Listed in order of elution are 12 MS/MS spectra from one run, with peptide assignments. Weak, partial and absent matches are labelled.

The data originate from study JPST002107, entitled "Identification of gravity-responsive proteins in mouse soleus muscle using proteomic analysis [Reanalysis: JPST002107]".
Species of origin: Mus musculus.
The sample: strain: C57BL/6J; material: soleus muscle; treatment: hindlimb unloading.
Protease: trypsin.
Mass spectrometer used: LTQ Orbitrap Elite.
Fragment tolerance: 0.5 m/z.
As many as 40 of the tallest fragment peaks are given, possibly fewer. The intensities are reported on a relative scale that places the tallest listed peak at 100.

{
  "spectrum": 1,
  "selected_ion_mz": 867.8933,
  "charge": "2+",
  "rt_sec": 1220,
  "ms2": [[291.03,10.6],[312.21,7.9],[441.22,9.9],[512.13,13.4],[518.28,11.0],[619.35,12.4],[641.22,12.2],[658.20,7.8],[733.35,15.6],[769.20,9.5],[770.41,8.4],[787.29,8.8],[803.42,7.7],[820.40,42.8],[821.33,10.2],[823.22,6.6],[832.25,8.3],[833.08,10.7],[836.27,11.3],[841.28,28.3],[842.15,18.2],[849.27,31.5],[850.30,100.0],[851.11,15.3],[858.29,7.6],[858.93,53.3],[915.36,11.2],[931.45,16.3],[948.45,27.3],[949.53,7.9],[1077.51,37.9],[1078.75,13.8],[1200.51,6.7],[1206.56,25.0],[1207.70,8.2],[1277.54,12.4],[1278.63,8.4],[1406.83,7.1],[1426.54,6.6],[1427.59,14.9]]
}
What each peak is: none
First choice: not identified

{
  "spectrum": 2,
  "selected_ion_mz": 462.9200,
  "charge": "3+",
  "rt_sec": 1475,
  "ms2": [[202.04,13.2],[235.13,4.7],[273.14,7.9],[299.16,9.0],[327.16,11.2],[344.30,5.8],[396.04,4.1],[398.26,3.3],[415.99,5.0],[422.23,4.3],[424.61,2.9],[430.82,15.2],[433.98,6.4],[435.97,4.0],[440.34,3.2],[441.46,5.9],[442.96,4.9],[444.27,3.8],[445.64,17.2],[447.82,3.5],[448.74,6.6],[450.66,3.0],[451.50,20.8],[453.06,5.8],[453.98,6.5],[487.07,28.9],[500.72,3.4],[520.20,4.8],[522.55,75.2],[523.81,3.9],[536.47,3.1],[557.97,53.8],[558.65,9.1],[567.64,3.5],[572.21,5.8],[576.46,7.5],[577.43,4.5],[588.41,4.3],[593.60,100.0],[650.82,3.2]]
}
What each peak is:
y7++	451.50
y8++	487.07
y9++	522.55
y10++	557.97
y11++	593.60
b2	202.04
b3	273.14
b4-NH3 or b8-H2O++	327.16
First choice: SNAAAAALDK(carb)KQR
Estimated confidence: 0.55
Alternative assignments: SNAAAAALDKK(carb)QR (prob. 0.20); something unlisted (prob. 0.25)
Too few site-determining ions to place the modification firmly.

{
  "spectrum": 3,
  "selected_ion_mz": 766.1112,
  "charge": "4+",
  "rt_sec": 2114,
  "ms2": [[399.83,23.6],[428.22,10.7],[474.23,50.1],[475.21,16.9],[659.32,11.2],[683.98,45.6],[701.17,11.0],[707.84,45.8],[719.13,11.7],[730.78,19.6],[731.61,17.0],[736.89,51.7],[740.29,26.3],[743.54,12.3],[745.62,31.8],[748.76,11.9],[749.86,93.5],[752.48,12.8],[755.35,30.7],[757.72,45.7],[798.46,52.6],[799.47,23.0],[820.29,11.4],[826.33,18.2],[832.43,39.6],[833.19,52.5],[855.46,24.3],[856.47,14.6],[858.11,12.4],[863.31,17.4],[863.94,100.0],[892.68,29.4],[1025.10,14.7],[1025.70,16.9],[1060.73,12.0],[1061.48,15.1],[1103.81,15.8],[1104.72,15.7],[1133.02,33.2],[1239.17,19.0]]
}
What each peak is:
y4	474.23
y7	701.17
y8	798.46
y8++	399.83
y9	855.46
y9++	428.22
b9	752.48
b17++	719.13
b20++	832.43
b25++	1025.10
b26++	1060.73
y4 13C	475.21
y8 13C	799.47
y9 13C	856.47
First choice: GPSGAP(ox)GPDGNKGEAGAVGAP(ox)GSAGASGPGGLP(ox)GER
Estimated confidence: 0.35
Alternative assignments: something unlisted (prob. 0.65)

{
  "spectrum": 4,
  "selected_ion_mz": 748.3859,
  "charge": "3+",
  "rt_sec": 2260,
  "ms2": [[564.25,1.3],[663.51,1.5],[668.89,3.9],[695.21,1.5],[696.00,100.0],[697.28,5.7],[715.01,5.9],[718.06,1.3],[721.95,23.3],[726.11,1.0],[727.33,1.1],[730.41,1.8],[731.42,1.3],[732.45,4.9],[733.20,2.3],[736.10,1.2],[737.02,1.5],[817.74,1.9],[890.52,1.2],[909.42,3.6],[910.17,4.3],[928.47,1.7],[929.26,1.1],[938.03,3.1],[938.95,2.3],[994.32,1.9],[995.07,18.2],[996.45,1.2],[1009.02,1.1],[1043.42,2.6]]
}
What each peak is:
y16++	732.45
y20++	909.42
y21++	938.03
y23++	1043.42
y23+++	696.00
y24+++	715.01
b17++	721.95
First choice: TGPP(ox)GPSGIAGPP(ox)GPP(ox)GAAGKEGIR
Estimated confidence: 0.30
Alternative assignments: something unlisted (prob. 0.70)

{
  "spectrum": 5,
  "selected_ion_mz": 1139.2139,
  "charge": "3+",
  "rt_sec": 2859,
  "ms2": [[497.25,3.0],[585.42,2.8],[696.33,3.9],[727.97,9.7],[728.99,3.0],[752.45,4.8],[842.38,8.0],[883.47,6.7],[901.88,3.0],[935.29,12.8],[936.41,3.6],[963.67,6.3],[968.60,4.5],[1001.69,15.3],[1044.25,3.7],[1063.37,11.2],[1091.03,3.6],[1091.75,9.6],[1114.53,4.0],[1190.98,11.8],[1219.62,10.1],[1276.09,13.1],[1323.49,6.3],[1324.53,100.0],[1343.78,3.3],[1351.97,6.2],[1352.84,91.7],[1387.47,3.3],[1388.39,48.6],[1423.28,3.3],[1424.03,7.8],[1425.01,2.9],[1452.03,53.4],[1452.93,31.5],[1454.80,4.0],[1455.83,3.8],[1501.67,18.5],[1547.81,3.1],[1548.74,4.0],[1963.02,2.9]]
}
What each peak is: none
First choice: no confident match

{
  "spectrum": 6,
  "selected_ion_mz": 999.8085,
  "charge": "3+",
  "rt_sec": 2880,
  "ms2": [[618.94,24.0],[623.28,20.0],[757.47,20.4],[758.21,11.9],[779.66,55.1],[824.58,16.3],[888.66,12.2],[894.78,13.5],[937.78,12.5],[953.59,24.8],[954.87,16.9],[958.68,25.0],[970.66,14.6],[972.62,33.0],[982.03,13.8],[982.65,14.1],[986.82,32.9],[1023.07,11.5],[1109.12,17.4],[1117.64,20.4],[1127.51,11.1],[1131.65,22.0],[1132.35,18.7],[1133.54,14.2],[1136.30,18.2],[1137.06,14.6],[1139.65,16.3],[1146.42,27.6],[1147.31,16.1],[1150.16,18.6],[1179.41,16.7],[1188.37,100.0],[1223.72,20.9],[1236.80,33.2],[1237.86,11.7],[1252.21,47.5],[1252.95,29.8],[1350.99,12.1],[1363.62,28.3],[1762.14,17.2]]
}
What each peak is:
y10	953.59
y12	1139.65
y13	1236.80
y13++	618.94
y18++	824.58
y19++	888.66
y24++	1131.65
y25++	1188.37
y26++	1223.72
y27++	1252.21
b8	623.28
b15	1350.99
b20	1762.14
b22++	958.68
b23++	1023.07
b31++	1363.62
y25-H2O++	1179.41
b18-H2O++	779.66
y13 13C	1237.86
First choice: GPP(ox)GAVGAP(ox)GPQGFQGPAGEPGEP(ox)GQTGPAGPR
Estimated confidence: 0.30
Alternative assignments: something unlisted (prob. 0.70)

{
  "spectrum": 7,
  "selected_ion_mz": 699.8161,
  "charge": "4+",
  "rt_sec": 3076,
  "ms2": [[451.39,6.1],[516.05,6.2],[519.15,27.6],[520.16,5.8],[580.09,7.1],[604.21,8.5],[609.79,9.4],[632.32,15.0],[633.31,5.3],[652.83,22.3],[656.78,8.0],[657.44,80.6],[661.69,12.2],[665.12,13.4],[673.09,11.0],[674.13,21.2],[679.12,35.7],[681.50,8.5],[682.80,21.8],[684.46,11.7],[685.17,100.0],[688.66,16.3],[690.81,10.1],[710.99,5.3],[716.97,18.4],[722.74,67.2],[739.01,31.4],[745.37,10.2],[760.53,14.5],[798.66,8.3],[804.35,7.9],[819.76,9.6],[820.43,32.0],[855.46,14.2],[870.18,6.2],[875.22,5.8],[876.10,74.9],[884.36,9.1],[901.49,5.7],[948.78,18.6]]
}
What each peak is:
y11++	674.13
y15++	948.78
y17+++	722.74
y19+++	798.66
b4	519.15
b5	632.32
b6	745.37
b7	901.49
b7++	451.39
b8++	516.05
b9++	580.09
y14++ or b7-NH3	884.36
b4 13C	520.16
b5 13C	633.31
First choice: HDC(triox)DLLREQYEEEQESKAELQR
Estimated confidence: 0.85
Alternative assignments: something unlisted (prob. 0.15)
PTMs: trioxidation on C3
Elemental formula: C113H178N34O47S
Theoretical neutral mass: 2795.2304 Da
Bond coverage: 8 of 21
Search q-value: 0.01
Stretches of unproven order: H1-C3, Y10-E11, E12-R22

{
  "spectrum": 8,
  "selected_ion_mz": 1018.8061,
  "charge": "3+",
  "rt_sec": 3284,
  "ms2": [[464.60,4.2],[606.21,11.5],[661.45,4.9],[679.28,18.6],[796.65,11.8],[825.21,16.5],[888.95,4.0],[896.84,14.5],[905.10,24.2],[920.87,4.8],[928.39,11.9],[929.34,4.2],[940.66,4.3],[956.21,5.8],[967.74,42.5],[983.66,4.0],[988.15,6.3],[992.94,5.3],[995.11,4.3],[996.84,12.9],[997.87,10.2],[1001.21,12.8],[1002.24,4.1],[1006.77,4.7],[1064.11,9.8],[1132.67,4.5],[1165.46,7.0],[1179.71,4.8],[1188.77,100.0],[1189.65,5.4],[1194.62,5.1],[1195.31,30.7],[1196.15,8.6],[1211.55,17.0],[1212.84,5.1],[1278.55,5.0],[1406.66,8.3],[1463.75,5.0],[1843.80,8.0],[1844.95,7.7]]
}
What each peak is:
y10	928.39
y10++	464.60
y13	1211.55
y13++	606.21
y17++	796.65
y18++	825.21
y19++	888.95
y25++	1188.77
b8	679.28
b14	1278.55
b15	1406.66
b16	1463.75
b20	1843.80
b23++	1064.11
y13-NH3	1194.62
y25-H2O++	1179.71
y10 13C	929.34
b20 13C	1844.95
First choice: GLP(ox)GPP(ox)GAP(ox)GPQGFQGPPGEPGEP(ox)GGSGPMGPR
Estimated confidence: 0.30
Alternative assignments: something unlisted (prob. 0.70)

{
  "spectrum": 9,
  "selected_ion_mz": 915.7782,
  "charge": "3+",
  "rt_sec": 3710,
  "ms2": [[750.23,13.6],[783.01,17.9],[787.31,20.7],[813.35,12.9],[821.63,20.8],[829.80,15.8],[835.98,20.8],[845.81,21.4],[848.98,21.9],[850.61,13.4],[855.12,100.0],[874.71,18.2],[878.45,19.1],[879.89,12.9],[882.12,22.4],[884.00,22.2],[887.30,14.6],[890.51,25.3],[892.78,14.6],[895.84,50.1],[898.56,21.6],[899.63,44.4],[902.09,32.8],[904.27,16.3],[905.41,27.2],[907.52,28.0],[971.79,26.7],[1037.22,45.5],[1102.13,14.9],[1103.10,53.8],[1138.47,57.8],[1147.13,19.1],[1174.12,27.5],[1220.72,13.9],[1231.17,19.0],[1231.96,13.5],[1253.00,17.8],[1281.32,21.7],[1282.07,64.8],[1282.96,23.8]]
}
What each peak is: none
First choice: not identified

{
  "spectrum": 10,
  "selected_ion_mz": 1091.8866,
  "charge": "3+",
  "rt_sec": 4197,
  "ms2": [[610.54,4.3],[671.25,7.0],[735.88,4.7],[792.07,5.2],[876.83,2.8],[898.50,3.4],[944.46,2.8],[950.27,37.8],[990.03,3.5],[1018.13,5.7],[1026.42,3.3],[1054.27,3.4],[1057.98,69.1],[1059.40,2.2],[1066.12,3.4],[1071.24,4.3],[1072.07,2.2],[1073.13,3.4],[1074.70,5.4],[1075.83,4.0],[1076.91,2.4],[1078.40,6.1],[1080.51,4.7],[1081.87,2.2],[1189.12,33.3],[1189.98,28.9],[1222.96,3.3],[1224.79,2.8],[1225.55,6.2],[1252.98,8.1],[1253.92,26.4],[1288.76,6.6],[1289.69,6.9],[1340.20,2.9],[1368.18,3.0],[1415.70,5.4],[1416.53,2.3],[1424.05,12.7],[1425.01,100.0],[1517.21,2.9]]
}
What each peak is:
y9	944.46
y18++	876.83
y25++	1189.12
y27++	1252.98
y31++	1424.05
b11	898.50
First choice: GPSGEP(ox)GTAGAP(ox)GTAGPQGLLGAP(ox)GILGLP(ox)GSRGER
Estimated confidence: 0.25
Alternative assignments: something unlisted (prob. 0.75)

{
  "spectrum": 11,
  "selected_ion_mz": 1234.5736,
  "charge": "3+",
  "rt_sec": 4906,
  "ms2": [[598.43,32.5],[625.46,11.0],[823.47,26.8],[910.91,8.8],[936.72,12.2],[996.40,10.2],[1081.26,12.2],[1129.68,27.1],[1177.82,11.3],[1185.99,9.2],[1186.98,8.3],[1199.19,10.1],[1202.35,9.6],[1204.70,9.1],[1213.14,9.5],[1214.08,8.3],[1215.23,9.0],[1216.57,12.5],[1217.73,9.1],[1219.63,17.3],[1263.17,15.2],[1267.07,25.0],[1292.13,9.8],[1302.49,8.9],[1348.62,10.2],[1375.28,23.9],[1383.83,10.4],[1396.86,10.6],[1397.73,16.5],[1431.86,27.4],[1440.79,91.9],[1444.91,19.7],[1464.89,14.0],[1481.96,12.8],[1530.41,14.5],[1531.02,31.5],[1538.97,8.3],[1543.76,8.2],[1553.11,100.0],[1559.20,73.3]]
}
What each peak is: none
First choice: no peptide assigned

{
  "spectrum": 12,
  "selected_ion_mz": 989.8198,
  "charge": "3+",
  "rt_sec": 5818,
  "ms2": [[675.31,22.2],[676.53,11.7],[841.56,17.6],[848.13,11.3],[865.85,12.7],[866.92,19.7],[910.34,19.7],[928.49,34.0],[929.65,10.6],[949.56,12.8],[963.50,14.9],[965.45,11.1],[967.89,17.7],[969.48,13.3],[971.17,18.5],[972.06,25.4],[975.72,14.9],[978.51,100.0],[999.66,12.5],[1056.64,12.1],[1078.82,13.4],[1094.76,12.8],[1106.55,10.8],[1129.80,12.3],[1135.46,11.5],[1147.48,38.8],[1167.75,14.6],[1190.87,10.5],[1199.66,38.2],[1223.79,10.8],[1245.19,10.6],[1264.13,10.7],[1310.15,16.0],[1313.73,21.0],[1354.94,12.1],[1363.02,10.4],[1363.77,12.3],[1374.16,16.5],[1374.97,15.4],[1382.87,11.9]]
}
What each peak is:
y7	841.56
y8	928.49
y9	999.66
y11	1199.66
y20++	1106.55
y24++	1363.77
b24++	1382.87
b9-NH3	1094.76
y8 13C	929.65
First choice: QLEAEK(cam)LELQSALEEAEASLEHEEGK
Estimated confidence: 0.10
Alternative assignments: QLE(cam)AEKLELQSALEEAEASLEHEEGK (prob. 0.05); QLEAE(cam)KLELQSALEEAEASLEHEEGK (prob. 0.05); (cam)-QLEAEKLELQSALEEAEASLEHEEGK (prob. 0.05); something unlisted (prob. 0.75)
Too few site-determining ions to place the modification firmly.